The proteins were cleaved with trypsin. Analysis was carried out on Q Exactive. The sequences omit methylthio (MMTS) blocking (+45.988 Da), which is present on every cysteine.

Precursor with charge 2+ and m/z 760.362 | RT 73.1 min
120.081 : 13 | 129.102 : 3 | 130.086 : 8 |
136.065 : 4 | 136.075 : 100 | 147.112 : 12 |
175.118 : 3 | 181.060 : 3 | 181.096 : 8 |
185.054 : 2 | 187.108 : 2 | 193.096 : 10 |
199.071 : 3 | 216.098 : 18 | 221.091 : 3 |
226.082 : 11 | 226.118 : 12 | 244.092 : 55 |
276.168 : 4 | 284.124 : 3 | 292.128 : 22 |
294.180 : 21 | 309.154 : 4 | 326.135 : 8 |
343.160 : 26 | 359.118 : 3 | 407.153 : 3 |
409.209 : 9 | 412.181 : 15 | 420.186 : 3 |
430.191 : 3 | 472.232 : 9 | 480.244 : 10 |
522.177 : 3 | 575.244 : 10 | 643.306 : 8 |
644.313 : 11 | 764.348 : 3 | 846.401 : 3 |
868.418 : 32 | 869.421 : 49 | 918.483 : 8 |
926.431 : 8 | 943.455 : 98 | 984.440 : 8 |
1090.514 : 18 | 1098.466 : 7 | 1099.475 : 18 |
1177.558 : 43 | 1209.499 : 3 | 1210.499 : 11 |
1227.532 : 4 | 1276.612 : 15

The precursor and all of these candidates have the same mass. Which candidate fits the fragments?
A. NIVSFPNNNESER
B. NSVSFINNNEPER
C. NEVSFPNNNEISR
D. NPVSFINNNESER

C, that is, NEVSFPNNNEISR. Matched ions (b and y): 1 for A, 1 for B, 10 for C and 1 for D.

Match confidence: very strong
Peak assignments:
| m/z | ion |
|---|---|
| 175.12 | y_1 |
| 846.40 | y_7 |
| 943.46 | y_8 |
| 472.23 | y_8++ |
| 1090.51 | y_9 |
| 1177.56 | y_10 |
| 1276.61 | y_11 |
| 244.09 | b_2 |
| 343.16 | b_3 |
| 430.19 | b_4 |
| 926.43 | y_8-NH3 |
| 226.08 | b_2-H2O |
| 326.14 | b_3-NH3 |
| 412.18 | b_4-H2O |
| 216.10 | a_2 |
| 187.11 | VS internal |
| 120.08 | immonium F |